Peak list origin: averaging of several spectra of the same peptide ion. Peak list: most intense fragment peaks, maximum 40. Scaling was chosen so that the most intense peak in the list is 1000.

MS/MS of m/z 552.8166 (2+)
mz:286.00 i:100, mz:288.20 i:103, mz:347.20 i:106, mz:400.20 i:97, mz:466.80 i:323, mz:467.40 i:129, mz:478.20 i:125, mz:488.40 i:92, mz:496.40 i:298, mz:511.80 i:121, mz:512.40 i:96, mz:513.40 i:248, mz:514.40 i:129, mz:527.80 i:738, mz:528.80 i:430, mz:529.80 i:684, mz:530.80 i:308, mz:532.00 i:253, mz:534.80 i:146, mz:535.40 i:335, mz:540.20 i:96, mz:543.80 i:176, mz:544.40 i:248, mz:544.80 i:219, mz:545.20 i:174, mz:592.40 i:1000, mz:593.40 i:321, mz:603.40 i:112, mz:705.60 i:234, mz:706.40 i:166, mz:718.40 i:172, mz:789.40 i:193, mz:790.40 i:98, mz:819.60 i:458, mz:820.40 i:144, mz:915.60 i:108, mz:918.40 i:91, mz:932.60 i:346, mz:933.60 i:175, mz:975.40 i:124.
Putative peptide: TALNLGSTSIK
Probability correct: 99%
Modifications: none; Elemental formula: C47H85N13O17; Theoretical neutral mass: 1103.6186 Da; Order not shown by the fragments: T1-A2, S7-T8, S9-K11
Identified fragments: 347.20 y3, 535.40 y5, 592.40 y6, 705.60 y7, 819.60 y8, 932.60 y9, 466.80 y9++, 400.20 b4, 513.40 b5, 915.60 y9-NH3, 496.40 b5-NH3, 543.80 parent-H2O++, 593.40 y6 isotope, 820.40 y8 isotope, 933.60 y9 isotope

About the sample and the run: This sample is of Danio rerio origin. Note that fragmentation was by CID. The fragment scans are low resolution (about ±0.5 m/z).